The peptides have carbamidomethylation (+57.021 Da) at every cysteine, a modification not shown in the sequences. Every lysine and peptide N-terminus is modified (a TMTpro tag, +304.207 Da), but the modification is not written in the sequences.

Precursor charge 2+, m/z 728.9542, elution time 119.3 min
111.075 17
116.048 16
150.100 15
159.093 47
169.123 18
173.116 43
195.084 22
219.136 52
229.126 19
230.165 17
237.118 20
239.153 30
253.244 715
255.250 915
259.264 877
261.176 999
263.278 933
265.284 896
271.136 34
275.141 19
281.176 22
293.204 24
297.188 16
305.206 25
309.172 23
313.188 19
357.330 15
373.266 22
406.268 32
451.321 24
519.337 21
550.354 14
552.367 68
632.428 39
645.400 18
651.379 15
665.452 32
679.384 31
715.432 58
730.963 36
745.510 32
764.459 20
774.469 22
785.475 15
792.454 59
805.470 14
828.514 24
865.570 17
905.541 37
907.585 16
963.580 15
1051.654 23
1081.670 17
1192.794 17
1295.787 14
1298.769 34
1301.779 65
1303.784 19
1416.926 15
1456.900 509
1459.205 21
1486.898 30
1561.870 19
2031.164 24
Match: TWSILTK
Reliability: 90%
Calculated mass: 1455.8946 Da
Precursor mass error: -0.5 ppm
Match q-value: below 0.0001
Observed mass: 1455.894 Da
Peak annotations: 159.093 = imm(W); 406.268 = b1; 451.321 = y1; 552.367 = y2; 651.379 = a3; 665.452 = y3; 679.384 = b3; 764.459 = a4; 792.454 = b4; 865.570 = y5; 905.541 = b5; 1051.654 = y6; 1456.900 = precursor

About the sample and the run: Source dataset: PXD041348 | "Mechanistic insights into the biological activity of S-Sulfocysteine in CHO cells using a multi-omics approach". Species of origin: Cricetulus griseus. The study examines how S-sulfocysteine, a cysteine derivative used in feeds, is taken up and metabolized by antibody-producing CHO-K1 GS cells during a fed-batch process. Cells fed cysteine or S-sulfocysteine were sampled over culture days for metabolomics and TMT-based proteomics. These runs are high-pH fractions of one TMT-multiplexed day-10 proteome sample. The sample: run type: fraction series; strain: CHO-K1 GS; material: cells; extract: tryptic peptides, high pH reversed-phase fraction; fraction: fraction 4. The proteins underwent trypsin digestion. Source instrument: timsTOF Pro.